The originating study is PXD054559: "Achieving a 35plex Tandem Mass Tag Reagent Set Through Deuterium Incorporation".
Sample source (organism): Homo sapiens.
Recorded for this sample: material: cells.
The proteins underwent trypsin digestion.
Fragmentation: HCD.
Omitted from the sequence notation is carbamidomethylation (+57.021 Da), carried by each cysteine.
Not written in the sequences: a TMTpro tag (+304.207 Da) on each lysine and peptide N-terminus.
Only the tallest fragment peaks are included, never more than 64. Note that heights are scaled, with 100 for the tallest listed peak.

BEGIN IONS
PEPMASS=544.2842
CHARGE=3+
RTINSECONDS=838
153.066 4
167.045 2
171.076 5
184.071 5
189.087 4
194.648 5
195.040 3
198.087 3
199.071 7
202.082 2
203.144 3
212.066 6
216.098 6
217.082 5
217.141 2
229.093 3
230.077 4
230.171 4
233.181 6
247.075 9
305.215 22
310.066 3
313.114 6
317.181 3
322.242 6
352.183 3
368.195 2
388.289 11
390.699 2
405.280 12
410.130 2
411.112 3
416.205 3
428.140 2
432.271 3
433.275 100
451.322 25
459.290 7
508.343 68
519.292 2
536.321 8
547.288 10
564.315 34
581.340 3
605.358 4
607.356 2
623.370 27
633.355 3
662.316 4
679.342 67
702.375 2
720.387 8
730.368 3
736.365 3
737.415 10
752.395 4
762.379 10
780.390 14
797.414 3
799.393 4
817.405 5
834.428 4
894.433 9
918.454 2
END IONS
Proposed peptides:
- QMDTNNDGK 99%
Mods: only the fixed ones
Molecular formula: C54[13C]14H113N15[15N]4O24S
Calculated monoisotopic mass: 1629.8278 Da
Precursor mass error: +1.8 ppm
Matched intensity: 78%
Order not shown by the fragments: none
Marked peaks: 433.275 = b1, 508.343 = y2, 679.342 = b3, 564.315 = b2, 623.370 = y3, 451.322 = y1, 305.215 = whole tag, 780.390 = b4, 405.280 = a1, 762.379 = b4-H2O, 547.288 = b2-NH3, 737.415 = y4, 894.433 = b5, 247.075 = int(MD), 720.387 = y4-NH3, 536.321 = a2, 199.071 = int(DT-H2O), 216.098 = int(TN), 217.082 = int(DT), 230.077 = int(ND), 605.358 = y3-H2O, 662.316 = b3-NH3, 834.428 = y5-NH3, 189.087 = int(DT-CO), 752.395 = a4, 229.093 = int(NN), 198.087 = int(TN-H2O), 202.082 = int(ND-CO)